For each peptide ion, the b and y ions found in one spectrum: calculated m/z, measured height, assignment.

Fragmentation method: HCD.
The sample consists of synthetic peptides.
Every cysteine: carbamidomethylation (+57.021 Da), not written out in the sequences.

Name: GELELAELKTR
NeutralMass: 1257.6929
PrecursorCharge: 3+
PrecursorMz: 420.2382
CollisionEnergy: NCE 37
Ion m/z;Intensity;Ion
175.119;29;y1
187.071;44;b2
202.634;1;y3++
259.176;9;y4++
276.167;31;y2
300.155;3;b3
323.698;4;y5++
359.216;34;y6++
404.262;51;y3
415.758;15;y7++
480.280;3;y8++
517.346;82;y4
646.388;61;y5
717.425;100;y6
830.509;43;y7
959.552;12;y8

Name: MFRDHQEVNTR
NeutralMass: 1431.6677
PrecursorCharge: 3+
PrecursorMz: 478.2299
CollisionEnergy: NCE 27
Ion m/z;Intensity;Ion
175.119;10;y1
245.143;5;y4++
276.167;9;y2
344.155;36;b5++
373.693;13;y6++
390.210;48;y3
408.185;75;b6++
435.217;4;b3
442.223;17;y7++
472.706;69;b7++
489.278;71;y4
499.736;4;y8++
522.240;10;b8++
550.244;20;b4
577.787;28;y9++
579.261;7;b9++
618.321;100;y5
629.785;2;b10++
651.321;70;y10++
687.303;98;b5
746.379;38;y6
883.438;2;y7

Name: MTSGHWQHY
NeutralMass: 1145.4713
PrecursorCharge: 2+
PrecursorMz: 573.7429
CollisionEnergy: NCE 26
Ion m/z;Intensity;Ion
182.081;45;y1
233.095;10;b2
319.140;17;y2
414.183;7;y6++
447.199;3;y3
457.699;21;y7++
483.206;100;b8++
508.223;21;y8++
514.208;3;b5
633.278;14;y4
700.287;3;b6
770.337;7;y5
827.358;10;y6
828.346;17;b7
914.390;28;y7
965.405;41;b8
1015.438;14;y8

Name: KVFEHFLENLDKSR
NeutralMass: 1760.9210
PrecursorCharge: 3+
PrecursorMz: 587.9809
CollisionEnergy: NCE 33
Ion m/z;Intensity;Ion
175.119;82;y1
195.627;3;y3++
228.171;15;b2
253.140;3;y4++
262.151;35;y2
309.682;9;y5++
321.174;29;b5++
366.704;21;y6++
375.239;6;b3
390.246;100;y3
394.708;29;b6++
431.225;9;y7++
451.250;15;b7++
487.767;15;y8++
504.282;9;b4
505.273;91;y4
515.771;18;b8++
561.301;15;y9++
572.793;15;b9++
618.357;41;y5
629.335;3;b10++
629.831;91;y10++
641.341;71;b5
694.352;24;y11++
732.400;74;y6
767.886;97;y12++
788.409;24;b6
817.420;65;y13++
861.442;79;y7
901.493;6;b7
974.527;65;y8
1030.536;6;b8
1121.595;38;y9
1144.579;3;b9
1258.654;3;y10

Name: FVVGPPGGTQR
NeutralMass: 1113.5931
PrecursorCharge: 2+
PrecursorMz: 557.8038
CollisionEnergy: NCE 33
Ion m/z;Intensity;Ion
175.119;4;y1
247.144;55;b2
308.164;11;y6++
346.213;3;b3
356.690;73;y7++
385.201;6;y8++
403.234;3;b4
404.225;1;y3
434.735;2;y9++
461.247;2;y4
518.268;7;y5
615.321;48;y6
712.374;50;y7
769.395;100;y8
868.464;77;y9
967.532;2;y10

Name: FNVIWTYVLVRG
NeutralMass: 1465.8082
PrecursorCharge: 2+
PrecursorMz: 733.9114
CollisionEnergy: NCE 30
Ion m/z;Intensity;Ion
232.140;6;y2
262.119;100;b2
331.209;4;y3
361.187;68;b3
404.240;3;y7++
444.293;10;y4
474.271;5;b4
660.377;5;y11++
706.425;19;y6
807.472;40;y7
993.552;93;y8
1023.530;5;b8
1106.636;39;y9
1205.704;15;y10

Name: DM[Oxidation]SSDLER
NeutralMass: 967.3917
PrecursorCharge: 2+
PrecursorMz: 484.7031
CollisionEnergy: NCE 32
Ion m/z;Intensity;Ion
175.119;14;y1
263.070;18;b2
304.162;7;y2
350.102;3;b3
417.246;23;y3
427.190;1;y7++
532.273;16;y4
619.305;31;y5
706.337;100;y6

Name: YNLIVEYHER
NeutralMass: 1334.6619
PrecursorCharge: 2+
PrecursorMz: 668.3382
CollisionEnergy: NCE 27
Ion m/z;Intensity;Ion
175.119;4;y1
278.114;69;b2
304.162;5;y2
391.198;53;b3
416.701;4;y6++
441.220;7;y3
473.243;5;y7++
504.282;9;b4
529.785;15;y8++
586.807;8;y9++
603.350;2;b5
604.284;15;y4
732.393;2;b6
733.326;39;y5
832.395;100;y6
945.479;52;y7
1058.563;27;y8
1161.557;2;b9
1172.606;3;y9

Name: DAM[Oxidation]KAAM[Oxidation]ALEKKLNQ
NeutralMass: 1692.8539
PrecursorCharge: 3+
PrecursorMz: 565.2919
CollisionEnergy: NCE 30
Ion m/z;Intensity;Ion
147.076;100;y1
187.071;17;b2
261.119;10;y2
334.107;9;b3
376.159;14;b7++
411.678;14;b8++
436.764;7;y7++
472.282;6;y8++
502.298;9;y4
533.239;5;b5
545.800;6;y9++
581.318;11;y10++
604.276;13;b6
616.837;38;y11++
630.393;15;y5
660.836;7;b12++
680.884;39;y12++
754.402;17;y13++
759.436;29;y6
774.400;24;b14++
822.348;15;b8
872.520;6;y7